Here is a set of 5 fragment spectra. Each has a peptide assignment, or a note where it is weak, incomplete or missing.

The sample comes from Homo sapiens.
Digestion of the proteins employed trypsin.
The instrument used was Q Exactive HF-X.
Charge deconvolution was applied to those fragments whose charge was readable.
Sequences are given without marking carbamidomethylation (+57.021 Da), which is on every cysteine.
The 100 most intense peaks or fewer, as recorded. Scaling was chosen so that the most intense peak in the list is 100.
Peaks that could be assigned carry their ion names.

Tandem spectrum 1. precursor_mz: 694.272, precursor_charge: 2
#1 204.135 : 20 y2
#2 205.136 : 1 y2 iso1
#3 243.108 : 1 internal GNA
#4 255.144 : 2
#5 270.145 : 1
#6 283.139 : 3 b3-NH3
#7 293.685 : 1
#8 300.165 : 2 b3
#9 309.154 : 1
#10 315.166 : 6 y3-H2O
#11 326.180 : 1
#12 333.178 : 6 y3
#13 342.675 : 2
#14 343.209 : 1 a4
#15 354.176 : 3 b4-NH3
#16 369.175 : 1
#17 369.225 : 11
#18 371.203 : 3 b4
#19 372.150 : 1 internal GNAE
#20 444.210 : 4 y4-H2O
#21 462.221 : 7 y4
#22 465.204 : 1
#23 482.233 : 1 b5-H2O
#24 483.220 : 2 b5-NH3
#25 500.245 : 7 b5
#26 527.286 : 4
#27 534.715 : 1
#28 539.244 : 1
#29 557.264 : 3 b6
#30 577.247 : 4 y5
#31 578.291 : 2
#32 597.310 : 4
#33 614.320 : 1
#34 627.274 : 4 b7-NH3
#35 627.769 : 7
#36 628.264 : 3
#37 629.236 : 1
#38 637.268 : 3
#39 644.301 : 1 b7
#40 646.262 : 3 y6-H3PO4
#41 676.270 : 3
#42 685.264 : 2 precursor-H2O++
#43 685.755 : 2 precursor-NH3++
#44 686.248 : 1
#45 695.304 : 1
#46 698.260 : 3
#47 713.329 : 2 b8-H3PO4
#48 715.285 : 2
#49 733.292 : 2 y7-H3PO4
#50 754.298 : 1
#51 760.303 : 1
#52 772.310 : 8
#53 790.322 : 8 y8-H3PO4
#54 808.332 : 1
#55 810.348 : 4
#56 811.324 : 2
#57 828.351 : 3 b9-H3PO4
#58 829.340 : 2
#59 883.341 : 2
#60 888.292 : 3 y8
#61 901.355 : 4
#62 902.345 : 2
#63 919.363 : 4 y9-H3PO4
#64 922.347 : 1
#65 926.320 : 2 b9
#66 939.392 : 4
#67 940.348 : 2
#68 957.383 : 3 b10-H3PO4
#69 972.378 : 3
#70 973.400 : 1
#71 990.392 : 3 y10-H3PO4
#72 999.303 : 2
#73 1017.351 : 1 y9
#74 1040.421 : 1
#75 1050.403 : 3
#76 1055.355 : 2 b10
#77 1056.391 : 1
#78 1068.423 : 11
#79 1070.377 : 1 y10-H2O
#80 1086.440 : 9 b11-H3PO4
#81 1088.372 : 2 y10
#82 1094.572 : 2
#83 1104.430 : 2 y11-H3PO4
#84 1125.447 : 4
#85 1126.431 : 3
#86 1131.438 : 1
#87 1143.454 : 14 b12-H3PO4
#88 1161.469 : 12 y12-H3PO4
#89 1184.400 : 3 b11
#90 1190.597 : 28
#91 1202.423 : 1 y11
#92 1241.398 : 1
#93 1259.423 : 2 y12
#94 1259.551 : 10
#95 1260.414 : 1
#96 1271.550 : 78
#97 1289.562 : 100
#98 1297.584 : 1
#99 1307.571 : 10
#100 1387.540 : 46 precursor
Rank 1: KGNAEGSS(ph)DEEGK
Reliability: 95%
Residues whose order the peaks leave open: G12-K13

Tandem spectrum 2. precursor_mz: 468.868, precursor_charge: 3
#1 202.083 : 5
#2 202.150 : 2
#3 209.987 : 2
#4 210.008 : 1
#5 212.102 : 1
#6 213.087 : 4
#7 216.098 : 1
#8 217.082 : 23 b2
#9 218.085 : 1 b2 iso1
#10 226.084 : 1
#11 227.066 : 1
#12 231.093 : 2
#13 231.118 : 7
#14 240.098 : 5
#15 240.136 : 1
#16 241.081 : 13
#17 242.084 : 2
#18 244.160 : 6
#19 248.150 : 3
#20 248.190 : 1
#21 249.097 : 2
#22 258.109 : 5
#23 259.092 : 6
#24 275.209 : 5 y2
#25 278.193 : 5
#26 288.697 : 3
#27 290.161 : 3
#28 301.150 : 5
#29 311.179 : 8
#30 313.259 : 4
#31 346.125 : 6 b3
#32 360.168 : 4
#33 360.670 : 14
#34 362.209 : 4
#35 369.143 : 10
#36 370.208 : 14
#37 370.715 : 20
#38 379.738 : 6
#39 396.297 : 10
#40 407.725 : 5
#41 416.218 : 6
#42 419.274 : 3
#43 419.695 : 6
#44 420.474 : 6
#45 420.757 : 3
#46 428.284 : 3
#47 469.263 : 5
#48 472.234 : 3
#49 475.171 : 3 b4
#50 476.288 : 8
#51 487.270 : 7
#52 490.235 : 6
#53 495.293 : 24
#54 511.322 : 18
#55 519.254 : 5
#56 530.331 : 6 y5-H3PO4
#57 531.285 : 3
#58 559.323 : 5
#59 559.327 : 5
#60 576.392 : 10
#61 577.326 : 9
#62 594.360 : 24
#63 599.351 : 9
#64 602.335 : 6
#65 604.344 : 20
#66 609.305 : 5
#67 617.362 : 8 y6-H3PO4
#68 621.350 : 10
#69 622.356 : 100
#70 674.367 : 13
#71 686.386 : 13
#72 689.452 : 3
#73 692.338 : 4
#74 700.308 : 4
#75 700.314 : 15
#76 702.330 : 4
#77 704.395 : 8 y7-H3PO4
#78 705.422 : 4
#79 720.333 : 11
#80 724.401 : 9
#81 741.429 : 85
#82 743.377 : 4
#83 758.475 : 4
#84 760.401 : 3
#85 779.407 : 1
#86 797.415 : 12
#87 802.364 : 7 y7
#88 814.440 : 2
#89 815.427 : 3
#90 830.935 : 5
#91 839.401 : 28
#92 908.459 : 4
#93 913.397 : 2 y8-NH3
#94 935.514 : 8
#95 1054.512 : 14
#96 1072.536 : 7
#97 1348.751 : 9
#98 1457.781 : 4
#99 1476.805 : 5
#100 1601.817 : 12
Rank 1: SEEEQSSS(ph)SVKK
Reliability: 35%
Competing matches: SEEEQSSSS(ph)VKK (30%); SEEEQSS(ph)SSVKK (15%); SEEEQS(ph)SSSVKK (5%)
Localization is not certain.

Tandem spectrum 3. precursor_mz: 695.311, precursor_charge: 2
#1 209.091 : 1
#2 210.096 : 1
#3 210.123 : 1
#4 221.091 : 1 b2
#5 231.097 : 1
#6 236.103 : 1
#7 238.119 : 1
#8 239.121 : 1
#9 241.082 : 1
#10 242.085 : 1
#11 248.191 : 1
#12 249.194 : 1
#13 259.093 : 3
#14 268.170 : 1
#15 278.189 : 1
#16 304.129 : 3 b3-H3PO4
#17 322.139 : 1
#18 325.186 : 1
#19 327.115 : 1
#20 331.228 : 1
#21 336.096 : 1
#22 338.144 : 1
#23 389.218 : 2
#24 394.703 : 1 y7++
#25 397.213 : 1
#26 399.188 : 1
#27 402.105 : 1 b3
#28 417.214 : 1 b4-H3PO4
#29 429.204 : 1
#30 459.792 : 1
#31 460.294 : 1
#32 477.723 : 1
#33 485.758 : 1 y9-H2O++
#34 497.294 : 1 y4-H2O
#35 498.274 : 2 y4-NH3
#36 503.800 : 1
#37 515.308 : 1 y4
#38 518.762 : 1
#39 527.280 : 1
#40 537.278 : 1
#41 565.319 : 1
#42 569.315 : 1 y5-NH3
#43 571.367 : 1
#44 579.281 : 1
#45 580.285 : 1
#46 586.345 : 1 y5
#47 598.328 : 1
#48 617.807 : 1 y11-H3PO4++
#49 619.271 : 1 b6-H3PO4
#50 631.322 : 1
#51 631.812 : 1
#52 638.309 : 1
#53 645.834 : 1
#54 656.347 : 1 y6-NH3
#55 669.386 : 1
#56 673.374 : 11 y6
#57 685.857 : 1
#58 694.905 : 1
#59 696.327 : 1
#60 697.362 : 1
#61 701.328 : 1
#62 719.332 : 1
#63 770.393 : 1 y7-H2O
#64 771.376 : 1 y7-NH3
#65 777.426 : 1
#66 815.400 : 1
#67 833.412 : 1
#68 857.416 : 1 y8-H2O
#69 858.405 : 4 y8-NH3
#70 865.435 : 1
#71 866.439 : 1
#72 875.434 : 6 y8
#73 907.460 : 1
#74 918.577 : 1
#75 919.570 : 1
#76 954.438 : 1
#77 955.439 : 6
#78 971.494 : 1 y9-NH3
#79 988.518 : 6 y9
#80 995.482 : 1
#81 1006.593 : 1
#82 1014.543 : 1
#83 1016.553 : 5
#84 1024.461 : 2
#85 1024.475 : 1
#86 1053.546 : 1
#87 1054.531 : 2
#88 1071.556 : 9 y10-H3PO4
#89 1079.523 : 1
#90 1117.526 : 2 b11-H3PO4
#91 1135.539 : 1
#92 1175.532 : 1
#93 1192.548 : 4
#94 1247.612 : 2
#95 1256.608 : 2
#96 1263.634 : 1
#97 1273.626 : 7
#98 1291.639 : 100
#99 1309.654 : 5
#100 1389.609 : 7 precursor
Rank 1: GYT(ph)ISDSAPSRR
Reliability: 99%
Residues whose order the peaks leave open: G1-Y2, P9-R12

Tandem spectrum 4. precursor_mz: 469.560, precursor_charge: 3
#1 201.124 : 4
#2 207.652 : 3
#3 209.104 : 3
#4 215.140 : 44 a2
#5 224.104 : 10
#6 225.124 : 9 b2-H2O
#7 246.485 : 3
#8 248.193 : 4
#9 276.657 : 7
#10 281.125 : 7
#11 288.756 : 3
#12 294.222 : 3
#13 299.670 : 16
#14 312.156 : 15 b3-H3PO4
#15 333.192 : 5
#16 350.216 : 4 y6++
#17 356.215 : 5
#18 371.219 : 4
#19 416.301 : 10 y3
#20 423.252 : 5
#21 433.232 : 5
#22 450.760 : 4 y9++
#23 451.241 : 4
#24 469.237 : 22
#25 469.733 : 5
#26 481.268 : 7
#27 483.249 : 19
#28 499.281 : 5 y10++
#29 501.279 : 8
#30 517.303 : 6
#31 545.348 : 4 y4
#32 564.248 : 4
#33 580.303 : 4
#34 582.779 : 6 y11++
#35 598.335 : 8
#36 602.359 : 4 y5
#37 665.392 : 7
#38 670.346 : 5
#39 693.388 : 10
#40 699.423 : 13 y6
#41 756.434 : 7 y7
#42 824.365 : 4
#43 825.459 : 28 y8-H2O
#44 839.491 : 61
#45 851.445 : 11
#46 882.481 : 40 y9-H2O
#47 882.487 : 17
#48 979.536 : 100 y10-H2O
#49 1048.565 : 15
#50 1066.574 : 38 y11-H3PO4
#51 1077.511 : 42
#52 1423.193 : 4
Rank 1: EIS(ph)PGSGPGEIRK
Reliability: 85%
Competing matches: EISPGS(ph)GPGEIRK (10%)
Localization is not certain.
Residues whose order the peaks leave open: E1-I2, G5-S6, I11-K13

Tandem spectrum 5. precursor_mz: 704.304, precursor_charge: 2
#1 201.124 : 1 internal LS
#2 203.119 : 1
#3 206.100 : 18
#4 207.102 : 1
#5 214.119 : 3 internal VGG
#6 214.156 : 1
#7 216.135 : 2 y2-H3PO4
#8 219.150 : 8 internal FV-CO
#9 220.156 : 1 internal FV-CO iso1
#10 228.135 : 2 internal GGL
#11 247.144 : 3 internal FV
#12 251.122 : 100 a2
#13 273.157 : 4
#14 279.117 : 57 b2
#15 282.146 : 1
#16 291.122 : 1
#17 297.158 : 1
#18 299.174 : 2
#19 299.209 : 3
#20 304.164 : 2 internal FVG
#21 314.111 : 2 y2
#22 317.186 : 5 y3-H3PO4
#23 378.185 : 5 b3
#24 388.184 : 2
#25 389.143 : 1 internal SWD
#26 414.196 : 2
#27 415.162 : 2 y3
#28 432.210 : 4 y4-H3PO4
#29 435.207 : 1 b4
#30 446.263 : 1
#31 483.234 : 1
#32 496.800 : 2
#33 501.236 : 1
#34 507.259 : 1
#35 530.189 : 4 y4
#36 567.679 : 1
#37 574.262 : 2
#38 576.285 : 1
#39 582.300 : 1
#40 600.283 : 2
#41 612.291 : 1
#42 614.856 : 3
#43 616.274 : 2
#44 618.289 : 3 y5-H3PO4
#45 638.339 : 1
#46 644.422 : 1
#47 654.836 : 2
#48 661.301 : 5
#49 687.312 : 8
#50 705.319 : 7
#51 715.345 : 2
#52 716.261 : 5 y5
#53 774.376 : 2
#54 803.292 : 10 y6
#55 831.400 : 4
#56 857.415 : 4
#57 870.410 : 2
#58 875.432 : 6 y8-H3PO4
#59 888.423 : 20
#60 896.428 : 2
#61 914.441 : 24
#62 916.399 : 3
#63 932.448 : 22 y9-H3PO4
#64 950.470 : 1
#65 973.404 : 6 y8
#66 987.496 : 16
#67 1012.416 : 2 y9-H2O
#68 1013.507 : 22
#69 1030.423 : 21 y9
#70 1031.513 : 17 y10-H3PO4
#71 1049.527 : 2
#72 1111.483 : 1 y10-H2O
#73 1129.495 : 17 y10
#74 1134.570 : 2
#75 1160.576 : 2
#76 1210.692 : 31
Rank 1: MFVGGLSWDTS(ph)K
Reliability: 95%
Competing matches: MFVGGLSWDT(ph)SK (5%)
Localization is not certain.
Residues whose order the peaks leave open: M1-F2, G5-L6, S11-K12